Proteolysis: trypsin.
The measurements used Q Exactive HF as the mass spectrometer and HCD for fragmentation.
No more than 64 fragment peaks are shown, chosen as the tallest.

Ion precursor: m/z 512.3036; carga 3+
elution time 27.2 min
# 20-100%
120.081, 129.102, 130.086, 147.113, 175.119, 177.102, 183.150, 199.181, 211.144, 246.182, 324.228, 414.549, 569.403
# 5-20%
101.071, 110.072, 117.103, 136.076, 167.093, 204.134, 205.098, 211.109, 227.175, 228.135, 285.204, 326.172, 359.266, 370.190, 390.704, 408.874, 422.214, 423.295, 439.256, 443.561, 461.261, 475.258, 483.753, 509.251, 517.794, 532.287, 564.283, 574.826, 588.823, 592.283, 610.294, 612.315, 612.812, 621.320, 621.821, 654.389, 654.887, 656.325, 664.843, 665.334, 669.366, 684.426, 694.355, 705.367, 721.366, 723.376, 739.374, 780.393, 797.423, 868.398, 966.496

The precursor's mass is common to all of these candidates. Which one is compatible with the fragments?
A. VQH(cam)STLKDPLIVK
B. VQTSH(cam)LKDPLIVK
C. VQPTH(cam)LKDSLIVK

A; VQH(cam)STLKDPLIVK.

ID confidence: 90%
Fragment annotation:
mz,ion
101.071,imm(Q)
110.072,imm(H)
129.102,y1-18
130.086,y1-17
147.113,y1
211.109,b2-17
228.135,b2
246.182,y2
285.204,y5^2+
324.228,PLI internal
326.172,DPL internal
359.266,y3
422.214,b3
423.295,PLIV internal
439.256,DPLI internal
483.753,b8^2+
509.251,b4
532.287,b9^2+
569.403,y5
588.823,b10^2+
592.283,b5-18
610.294,b5
654.389,y11^2+
654.887,y11^2+ M+1
684.426,y6
705.367,b6-18
723.376,b6
966.496,b8